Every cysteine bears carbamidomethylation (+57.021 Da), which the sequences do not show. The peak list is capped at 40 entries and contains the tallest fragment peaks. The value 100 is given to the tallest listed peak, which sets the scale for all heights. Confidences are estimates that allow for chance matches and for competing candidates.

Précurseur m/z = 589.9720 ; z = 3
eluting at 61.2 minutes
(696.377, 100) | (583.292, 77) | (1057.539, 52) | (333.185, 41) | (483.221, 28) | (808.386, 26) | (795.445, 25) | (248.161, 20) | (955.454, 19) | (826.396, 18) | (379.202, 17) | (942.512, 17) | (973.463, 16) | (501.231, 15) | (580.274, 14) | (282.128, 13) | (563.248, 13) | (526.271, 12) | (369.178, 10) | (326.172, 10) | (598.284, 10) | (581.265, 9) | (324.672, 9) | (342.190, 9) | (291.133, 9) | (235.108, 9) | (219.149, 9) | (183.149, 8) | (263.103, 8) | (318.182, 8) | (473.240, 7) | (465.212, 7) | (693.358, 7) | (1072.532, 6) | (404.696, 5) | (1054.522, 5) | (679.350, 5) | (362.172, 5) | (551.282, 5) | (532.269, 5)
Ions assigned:
235.108	int. DF-CO
248.161	y2
263.103	int. DF
291.133	b5-NH3^2
318.182	int. LGF
326.172	int. PID
362.172	y3-NH3
369.178	b3-H2O
379.202	y3
404.696	b7-H2O^2
473.240	a4
483.221	b4-H2O
501.231	b4
526.271	y4
580.274	b5-H2O
583.292	y5
598.284	b5
679.350	y6-NH3
693.358	b6-H2O
696.377	y6
795.445	y7
808.386	b7-H2O
826.396	b7
942.512	y8
955.454	b8-H2O
973.463	b8
1054.522	b9-H2O
1057.539	y9
1072.532	b9
Possible peptides:
1) EEKNPIDFVLGFMTK [secure]
Chemical formula: C81H126N18O24S
Residues whose order the peaks leave open: E1-N4, T14-K15

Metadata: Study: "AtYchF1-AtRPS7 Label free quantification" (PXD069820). Source species: Arabidopsis thaliana. Label-free proteomics of Arabidopsis seedlings overexpressing AtYchF1 or AtRPS7 in their respective knockdown mutant backgrounds. Lines expressing interaction-deficient mutant forms are included to assess the functional significance of the YchF1–RPS7 interaction, with Columbia wild type as a control. Sample conditions: material: whole seedlings; time: 11 days old. Protein digestion was performed with trypsin. MS instrument: Orbitrap Fusion Lumos | fragmentation: HCD.